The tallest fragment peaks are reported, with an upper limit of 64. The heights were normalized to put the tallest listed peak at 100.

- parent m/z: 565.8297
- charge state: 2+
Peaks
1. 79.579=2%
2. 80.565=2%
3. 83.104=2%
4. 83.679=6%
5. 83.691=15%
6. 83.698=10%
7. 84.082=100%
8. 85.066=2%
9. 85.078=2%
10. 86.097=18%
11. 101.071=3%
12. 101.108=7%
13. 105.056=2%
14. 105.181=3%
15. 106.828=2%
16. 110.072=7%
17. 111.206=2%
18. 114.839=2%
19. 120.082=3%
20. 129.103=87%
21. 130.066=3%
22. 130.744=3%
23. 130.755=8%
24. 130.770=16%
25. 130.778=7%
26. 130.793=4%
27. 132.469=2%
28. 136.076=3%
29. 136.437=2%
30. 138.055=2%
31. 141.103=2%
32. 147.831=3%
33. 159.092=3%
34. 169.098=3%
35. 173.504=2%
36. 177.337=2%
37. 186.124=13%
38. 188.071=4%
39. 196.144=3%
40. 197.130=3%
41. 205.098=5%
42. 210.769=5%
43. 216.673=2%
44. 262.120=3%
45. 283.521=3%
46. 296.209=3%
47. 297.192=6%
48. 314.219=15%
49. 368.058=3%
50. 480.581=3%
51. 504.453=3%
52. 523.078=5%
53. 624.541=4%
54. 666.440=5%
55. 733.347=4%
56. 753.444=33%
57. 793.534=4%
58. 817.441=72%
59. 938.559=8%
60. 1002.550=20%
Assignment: KGKPVRIM(+15.99)W
Confidence in the match: very high
PTMs: oxidation on M8; Chemical formula: C52H87N15O11S; Theoretical neutral mass: 1129.6430 Da; Error: +1.6 ppm; Matched intensity: 54%; Bonds covered: 5 of 8; Precursor neutral mass: 1129.645 Da
Peak assignments: 84.082 = immonium K-NH3, 817.441 = y6, 753.444 = y6-CH4SO, 1002.550 = y8, 86.097 = immonium L/I, 314.219 = b3, 186.124 = b2, 938.559 = y8-CH4SO, 101.108 = a1, 297.192 = b3-NH3, 205.098 = y1, 666.440 = b6, 159.092 = immonium W, 169.098 = b2-NH3, 296.209 = b3-H2O

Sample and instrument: Sampled organism(s): Homo sapiens. Enzyme: none (no digestion step). The mass spectrometer was Q Exactive HF.